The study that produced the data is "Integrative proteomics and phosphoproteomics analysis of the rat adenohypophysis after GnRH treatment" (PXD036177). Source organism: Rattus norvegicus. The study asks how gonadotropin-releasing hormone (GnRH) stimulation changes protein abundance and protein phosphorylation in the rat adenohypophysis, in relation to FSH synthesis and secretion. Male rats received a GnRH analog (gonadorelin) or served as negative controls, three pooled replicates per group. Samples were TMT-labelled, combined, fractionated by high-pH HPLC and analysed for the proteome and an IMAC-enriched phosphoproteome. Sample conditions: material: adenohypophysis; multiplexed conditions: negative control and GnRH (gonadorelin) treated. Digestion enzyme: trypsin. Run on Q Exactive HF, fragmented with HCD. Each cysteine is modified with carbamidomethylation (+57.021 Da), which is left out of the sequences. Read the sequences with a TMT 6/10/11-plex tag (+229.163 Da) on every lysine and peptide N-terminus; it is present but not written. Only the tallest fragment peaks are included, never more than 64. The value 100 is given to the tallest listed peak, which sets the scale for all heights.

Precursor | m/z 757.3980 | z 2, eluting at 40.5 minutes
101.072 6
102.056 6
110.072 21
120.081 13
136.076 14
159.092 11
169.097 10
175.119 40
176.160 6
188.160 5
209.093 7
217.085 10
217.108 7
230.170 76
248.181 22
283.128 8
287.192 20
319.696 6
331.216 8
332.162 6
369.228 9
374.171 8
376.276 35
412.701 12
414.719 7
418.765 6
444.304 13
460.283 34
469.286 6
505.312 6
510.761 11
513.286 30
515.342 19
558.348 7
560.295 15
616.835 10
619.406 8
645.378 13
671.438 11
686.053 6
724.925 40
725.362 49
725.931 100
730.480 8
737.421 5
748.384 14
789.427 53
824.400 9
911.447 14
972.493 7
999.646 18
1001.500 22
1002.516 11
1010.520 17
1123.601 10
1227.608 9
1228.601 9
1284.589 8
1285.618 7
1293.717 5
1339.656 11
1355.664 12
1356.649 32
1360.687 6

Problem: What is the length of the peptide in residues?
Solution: 11 residues in total.

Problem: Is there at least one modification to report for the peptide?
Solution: No reportable modification.

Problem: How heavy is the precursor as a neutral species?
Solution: It comes to 1512.781 Da, via (m/z − 1.00728) × 2.

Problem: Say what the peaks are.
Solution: 175.119: y1, 789.427: y6, 1001.500: y8, 1227.608: y10, 287.192: b1, 513.286: b3, 725.362: b5, 911.447: b6, 1010.520: b7, 1123.601: b8, 1339.656: b10, 374.171: y3-NH3, 748.384: parent-H2O²⁺, 102.056: Imm-E, 159.092: Imm-W, 230.170: tag ion, 1228.601: y10+i

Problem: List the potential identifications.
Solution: GPEPDWVLSER [near certain]